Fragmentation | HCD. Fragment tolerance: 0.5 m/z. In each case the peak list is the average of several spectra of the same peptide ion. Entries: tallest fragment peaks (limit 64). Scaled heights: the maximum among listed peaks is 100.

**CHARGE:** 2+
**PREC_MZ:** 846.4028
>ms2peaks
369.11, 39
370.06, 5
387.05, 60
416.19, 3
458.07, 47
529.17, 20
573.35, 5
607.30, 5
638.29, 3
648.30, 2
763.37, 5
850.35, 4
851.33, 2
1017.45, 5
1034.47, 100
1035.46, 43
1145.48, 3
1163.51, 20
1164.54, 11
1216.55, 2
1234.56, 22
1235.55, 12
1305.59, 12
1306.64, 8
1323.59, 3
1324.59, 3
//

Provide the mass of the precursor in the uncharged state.
Neutral mass = 2 × (m/z − 1.00728) = 1690.791 Da.

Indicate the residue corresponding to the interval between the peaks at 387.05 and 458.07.
The distance between the peaks is 71.02, which fits the residue mass of alanine (A), 71.04.

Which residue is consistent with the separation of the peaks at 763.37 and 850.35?
The residue matching the gap of 86.98 is serine (S), residue mass 87.03.

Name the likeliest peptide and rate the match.
1) (ac)-ASDAAAEPSSGVTHPPR (prob. 99%)

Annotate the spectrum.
[(369.11, "y3"), (387.05, "b4"), (458.07, "b5"), (529.17, "b6"), (573.35, "y11-H2O^2"), (607.30, "y5"), (763.37, "y7"), (850.35, "y8"), (851.33, "y8 isotope"), (1017.45, "y10-NH3"), (1034.47, "y10"), (1035.46, "y10 isotope"), (1145.48, "y11-H2O"), (1163.51, "y11"), (1164.54, "y11 isotope"), (1216.55, "y12-H2O"), (1234.56, "y12"), (1235.55, "y12 isotope"), (1305.59, "y13"), (1306.64, "y13 isotope"), (1323.59, "b14"), (1324.59, "b14 isotope")]

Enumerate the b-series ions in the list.
b4, b5, b6 and b14.

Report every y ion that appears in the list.
y3, y5, y7, y8, y10, y11, y12 and y13.

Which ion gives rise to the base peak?
m/z 1034.47, ion y10, the last 10 residues (PSSGVTHPPR), charge 1+.

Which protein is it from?
Inositol-tetrakisphosphate 1-kinase 1 (ITPK1, Q84Y01), residues 2 to 18.